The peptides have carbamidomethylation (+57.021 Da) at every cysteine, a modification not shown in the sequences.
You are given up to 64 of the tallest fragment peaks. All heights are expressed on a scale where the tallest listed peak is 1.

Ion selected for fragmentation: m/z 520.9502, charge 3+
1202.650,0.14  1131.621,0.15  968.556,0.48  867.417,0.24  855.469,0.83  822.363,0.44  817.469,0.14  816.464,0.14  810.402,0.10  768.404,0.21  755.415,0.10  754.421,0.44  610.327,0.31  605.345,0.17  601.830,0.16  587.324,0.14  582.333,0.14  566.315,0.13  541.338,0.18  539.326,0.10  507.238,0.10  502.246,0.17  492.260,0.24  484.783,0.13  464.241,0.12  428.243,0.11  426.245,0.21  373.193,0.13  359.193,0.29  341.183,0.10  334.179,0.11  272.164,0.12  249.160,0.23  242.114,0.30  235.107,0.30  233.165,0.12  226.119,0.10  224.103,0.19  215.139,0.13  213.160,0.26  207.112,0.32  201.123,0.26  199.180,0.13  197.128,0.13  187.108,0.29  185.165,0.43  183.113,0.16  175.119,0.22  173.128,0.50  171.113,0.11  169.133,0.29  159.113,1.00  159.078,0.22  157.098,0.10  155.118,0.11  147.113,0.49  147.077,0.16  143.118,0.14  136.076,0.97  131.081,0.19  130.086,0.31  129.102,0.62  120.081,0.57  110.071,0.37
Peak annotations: 147.113 = y1, 426.245 = y4, 539.326 = y5, 754.421 = y7, 855.469 = y8, 428.243 = y8(2+), 968.556 = y9, 484.783 = y9(2+), 1131.621 = y10, 566.315 = y10(2+), 1202.650 = y11, 601.830 = y11(2+), 159.078 = b2, 359.193 = b4, 129.102 = y1-H2O, 130.086 = y1-NH3, 201.123 = y2-NH3, 272.164 = y3-NH3, 242.114 = b3-H2O, 341.183 = b4-H2O, 131.081 = a2, 334.179 = int VAY, 110.071 = Imm-H, 136.076 = Imm-Y
Sequence: ASTVAYLTSQLHAAK
Confidence: confident
Next best: n/a
Modified residues: none; Formula: C69H113N19O22; Calculated monoisotopic mass: 1559.8308 Da; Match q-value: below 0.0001; Protein's organism: Mus musculus; Measured neutral mass: 1559.829 Da; Order taken from the database: A1-S2, T3-V4, S9-Q10, H12-A14

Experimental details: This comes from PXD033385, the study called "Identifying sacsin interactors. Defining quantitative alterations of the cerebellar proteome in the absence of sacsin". Species listed for the study: Homo sapiens and Mus musculus. Sample details: strain: C57BL/6; material: cerebellum; genotype: wild type; extract: whole tissue lysate (8 M urea); method: Orbitrap Exploris 480. The proteins had been digested by trypsin. MS/MS fragmentation: HCD.